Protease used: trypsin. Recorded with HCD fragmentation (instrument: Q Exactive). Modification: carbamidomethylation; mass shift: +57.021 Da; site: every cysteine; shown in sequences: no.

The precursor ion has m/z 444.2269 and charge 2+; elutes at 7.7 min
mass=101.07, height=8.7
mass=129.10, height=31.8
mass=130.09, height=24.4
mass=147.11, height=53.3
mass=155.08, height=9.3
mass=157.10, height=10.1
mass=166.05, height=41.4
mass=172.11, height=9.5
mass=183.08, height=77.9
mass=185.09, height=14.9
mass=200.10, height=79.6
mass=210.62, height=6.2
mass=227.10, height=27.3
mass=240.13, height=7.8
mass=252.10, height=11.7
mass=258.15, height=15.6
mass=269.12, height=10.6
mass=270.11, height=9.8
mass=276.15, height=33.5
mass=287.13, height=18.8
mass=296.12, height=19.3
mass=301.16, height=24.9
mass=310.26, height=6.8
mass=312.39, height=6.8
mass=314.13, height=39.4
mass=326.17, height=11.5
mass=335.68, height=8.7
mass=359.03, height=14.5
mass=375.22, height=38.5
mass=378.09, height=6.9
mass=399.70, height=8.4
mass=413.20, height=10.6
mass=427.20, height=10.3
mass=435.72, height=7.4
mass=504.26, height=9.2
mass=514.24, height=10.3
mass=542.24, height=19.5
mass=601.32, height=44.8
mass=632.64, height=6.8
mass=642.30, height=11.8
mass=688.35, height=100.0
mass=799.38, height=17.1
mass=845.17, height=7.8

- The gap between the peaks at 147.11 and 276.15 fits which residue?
  Gap: 129.04 | Match: glutamate (E) | Residue mass: 129.04

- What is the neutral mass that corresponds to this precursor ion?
  Computed: 886.439 Da. Method: (m/z − 1.00728) × 2.

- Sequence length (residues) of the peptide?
  A total of 8 residues.

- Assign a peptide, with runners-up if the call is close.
  1. AQSPEVEK 0.99

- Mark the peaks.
  101.07 (imm Q), 129.10 (y1-18), 130.09 (y1-17), 147.11 (y1), 157.10 (internal SP-28), 172.11 (a2), 183.08 (b2-17), 185.09 (internal SP), 200.10 (b2), 227.10 (internal PE), 258.15 (y2-18), 269.12 (b3-18), 270.11 (b3-17), 276.15 (y2), 287.13 (b3), 296.12 (internal SPE-18), 301.16 (y5^2), 314.13 (internal SPE), 326.17 (internal PEV), 335.68 (y6-18^2), 375.22 (y3), 399.70 (y7-18^2), 413.20 (internal SPEV), 504.26 (y4), 601.32 (y5), 688.35 (y6), 799.38 (y7-17)